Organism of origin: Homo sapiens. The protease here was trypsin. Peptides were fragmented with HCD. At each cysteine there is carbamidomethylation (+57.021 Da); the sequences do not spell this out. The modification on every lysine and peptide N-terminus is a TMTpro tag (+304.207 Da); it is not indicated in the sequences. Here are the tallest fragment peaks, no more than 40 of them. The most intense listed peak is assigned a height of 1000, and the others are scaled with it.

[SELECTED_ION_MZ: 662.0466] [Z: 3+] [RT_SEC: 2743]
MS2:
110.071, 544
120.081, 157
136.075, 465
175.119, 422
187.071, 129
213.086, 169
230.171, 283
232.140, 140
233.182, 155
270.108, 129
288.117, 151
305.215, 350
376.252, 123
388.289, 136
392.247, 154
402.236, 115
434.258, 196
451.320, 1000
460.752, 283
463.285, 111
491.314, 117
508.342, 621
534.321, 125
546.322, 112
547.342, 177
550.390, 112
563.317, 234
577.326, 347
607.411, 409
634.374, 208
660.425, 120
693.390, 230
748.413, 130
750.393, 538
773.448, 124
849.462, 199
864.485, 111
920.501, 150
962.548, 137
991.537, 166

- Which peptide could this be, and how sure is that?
  AASTDLGAGETVVGK (almost certain)

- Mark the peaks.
  y1 +K (451.320), y2 +G (508.342), y3 +V (607.411), b1 +A (376.252), b3 +AS (534.321), b5 +TD (750.393), b7 +LG (920.501), b8 +A (991.537), y2-NH3 (491.314), int(GET-H2O) (270.108), int(GET) (288.117), tag ion (305.215)